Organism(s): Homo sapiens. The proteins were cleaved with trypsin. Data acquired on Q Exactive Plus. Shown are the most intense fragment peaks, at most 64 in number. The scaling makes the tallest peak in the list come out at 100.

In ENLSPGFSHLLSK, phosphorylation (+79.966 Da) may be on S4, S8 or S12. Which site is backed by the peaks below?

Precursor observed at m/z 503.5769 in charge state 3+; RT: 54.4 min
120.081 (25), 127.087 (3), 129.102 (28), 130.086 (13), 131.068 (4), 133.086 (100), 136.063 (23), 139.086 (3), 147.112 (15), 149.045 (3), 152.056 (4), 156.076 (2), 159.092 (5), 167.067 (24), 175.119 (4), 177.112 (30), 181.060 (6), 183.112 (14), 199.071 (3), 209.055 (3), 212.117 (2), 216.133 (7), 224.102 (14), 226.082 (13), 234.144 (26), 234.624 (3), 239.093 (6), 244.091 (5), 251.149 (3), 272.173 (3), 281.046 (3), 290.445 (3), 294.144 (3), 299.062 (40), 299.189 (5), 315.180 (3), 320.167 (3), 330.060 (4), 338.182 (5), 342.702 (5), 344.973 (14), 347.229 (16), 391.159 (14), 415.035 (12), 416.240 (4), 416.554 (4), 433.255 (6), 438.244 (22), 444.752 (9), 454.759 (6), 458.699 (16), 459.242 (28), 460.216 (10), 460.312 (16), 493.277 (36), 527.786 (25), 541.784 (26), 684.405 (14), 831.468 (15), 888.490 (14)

site: S4 | peptide: ENLS(+79.97)PGFSHLLSK. Localization to S4 is in line with y_9^2 at 493.277, y_7 at 831.468 and y_8 at 888.490; localization to S8 is not. Placement on S4 fits y_2 at 234.144, y_3 at 347.229 and y_9^2 at 493.277; placement on S12 does not.

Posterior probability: 99%
What each peak is:
m/z 147.112: y_1
m/z 234.144: y_2
m/z 347.229: y_3
m/z 460.312: y_4
m/z 299.189: y_5^2
m/z 684.405: y_6
m/z 342.702: y_6^2
m/z 831.468: y_7
m/z 416.240: y_7^2
m/z 888.490: y_8
m/z 444.752: y_8^2
m/z 493.277: y_9^2
m/z 244.091: b_2
m/z 129.102: y_1-18
m/z 130.086: y_1-17
m/z 216.133: y_2-18
m/z 527.786: y_10-98^2
m/z 226.082: b_2-18
m/z 338.182: int. SHL
m/z 120.081: F immonium